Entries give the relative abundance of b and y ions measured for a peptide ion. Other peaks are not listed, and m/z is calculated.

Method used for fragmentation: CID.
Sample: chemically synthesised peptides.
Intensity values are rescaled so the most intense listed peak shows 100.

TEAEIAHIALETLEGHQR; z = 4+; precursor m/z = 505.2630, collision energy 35
- (596.651) 100 [y16^3+]
- (633.844) 7 [y11^2+]
- (231.098) 6 [b2]
- (497.258) 6 [y4]
- (572.972) 6 [y15^3+]
- (529.958) 5 [y14^3+]
- (640.330) 5 [b12^2+]
- (468.743) 4 [b9^2+]
- (420.720) 2 [y7^2+]
- (577.302) 2 [y10^2+]
- (737.892) 2 [y13^2+]
- (794.434) 2 [y14^2+]
- (541.783) 1 [y9^2+]
- (626.300) 1 [y5]

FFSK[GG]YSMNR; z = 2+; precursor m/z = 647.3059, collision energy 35
- (500.237) 100 [y7^2+]
- (670.298) 88 [y5]
- (999.468) 71 [y7]
- (507.234) 61 [y4]
- (624.314) 34 [b4]
- (787.377) 28 [b5]
- (573.772) 27 [y8^2+]
- (295.144) 23 [b2]
- (912.436) 23 [y6]
- (420.202) 19 [y3]
- (289.162) 11 [y2]
- (874.409) 10 [b6]
- (1005.450) 10 [b7]
- (382.176) 7 [b3]
- (1119.493) 7 [b8]
- (456.721) 5 [y6^2+]
- (1146.536) 3 [y8]
- (503.229) 2 [b7^2+]
- (312.661) 1 [b4^2+]
- (560.250) 1 [b8^2+]

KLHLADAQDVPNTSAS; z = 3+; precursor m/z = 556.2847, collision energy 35
- (781.402) 100 [b15^2+]
- (745.884) 84 [b14^2+]
- (546.296) 60 [b10^2+]
- (496.762) 26 [b9^2+]
- (439.248) 23 [b8^2+]
- (702.367) 19 [b13^2+]
- (576.262) 14 [y6]
- (651.844) 7 [b12^2+]
- (678.393) 5 [b6]
- (177.087) 2 [y2]
- (1091.584) 2 [b10]

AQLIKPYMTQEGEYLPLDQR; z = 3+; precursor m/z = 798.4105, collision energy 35
- (628.341) 100 [y5]
- (883.445) 44 [b15^2+]
- (741.425) 27 [y6]
- (826.903) 21 [b14^2+]
- (904.489) 20 [y7]
- (745.371) 19 [b13^2+]
- (790.375) 8 [y13^2+]
- (652.339) 7 [b11^2+]
- (984.480) 7 [y16^2+]
- (945.523) 6 [b8]
- (1046.570) 6 [b9]
- (1090.553) 6 [y9]
- (554.366) 5 [b5]
- (303.178) 4 [y2]
- (418.204) 4 [y3]
- (426.271) 4 [b4]
- (610.301) 4 [y10^2+]
- (1033.531) 4 [y8]
- (1097.564) 4 [y18^2+]
- (680.850) 3 [b12^2+]
- (920.433) 3 [y15^2+]
- (1041.022) 3 [y17^2+]
- (1110.056) 3 [b19^2+]
- (313.187) 2 [b3]
- (314.674) 2 [y5^2+]
- (523.789) 2 [b9^2+]
- (545.780) 2 [y9^2+]
- (651.419) 2 [b6]
- (814.482) 2 [b7]
- (1174.629) 2 [b10]
- (1303.672) 2 [b11]
- (587.818) 1 [b10^2+]
- (1046.027) 1 [b18^2+]
- (1219.595) 1 [y10]
- (1489.736) 1 [b13]

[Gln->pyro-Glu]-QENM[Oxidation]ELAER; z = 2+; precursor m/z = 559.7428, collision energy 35
- (375.199) 100 [y3]
- (744.287) 68 [b6]
- (631.203) 44 [b5]
- (304.162) 42 [y2]
- (488.283) 31 [y4]
- (502.160) 29 [b4]
- (815.324) 29 [b7]
- (617.325) 27 [y5]
- (439.705) 23 [y7^2+]
- (175.119) 10 [y1]
- (944.367) 10 [b8]
- (355.125) 6 [b3]
- (764.361) 5 [y6]
- (504.227) 4 [y8^2+]